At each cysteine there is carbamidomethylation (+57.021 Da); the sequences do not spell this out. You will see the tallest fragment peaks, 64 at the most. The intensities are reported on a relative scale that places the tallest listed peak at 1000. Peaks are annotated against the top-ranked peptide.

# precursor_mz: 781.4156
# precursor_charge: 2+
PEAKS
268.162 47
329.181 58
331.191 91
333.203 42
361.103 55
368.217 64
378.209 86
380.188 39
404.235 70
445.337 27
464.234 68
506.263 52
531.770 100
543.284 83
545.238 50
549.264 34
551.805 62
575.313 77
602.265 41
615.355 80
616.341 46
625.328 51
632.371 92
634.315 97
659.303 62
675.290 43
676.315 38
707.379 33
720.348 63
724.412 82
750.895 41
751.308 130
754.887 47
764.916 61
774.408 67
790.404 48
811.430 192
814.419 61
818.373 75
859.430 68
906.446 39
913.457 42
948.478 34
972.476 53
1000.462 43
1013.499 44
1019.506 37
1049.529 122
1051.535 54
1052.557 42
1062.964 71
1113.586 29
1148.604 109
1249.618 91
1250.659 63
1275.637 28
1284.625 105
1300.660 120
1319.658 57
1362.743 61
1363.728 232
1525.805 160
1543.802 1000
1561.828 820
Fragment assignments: 331.191 y3 | 625.328 y11++ | 811.430 y7 | 948.478 y8 | 1049.529 y9 | 1113.586 b10-NH3 | 1148.604 y10 | 1300.660 b12-H2O | 1362.743 y12 | 1561.828 precursor
Hits:
- QALTVTHHELTSPK	90%
Modifications: none
Molecular formula: C68H112N20O22
Calculated mass: 1560.8260 Da
Precursor error: -6.0 ppm
Protein match: Phospholipid-transporting ATPase IK (Atp8b3, Q6UQ17)
Taxon: Mus musculus

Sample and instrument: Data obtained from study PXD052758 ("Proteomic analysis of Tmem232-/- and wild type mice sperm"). Sample from Mus musculus. The sample: material: sperm from caudal epididymis; time: 8 weeks old; multiplexed genotypes: Tmem232 knockout and wild type. The digest was prepared with trypsin. The mass spectrometer was timsTOF Pro. These are deconvoluted peaks, so an ion of higher charge, the precursor included, can appear at its 1+ m/z.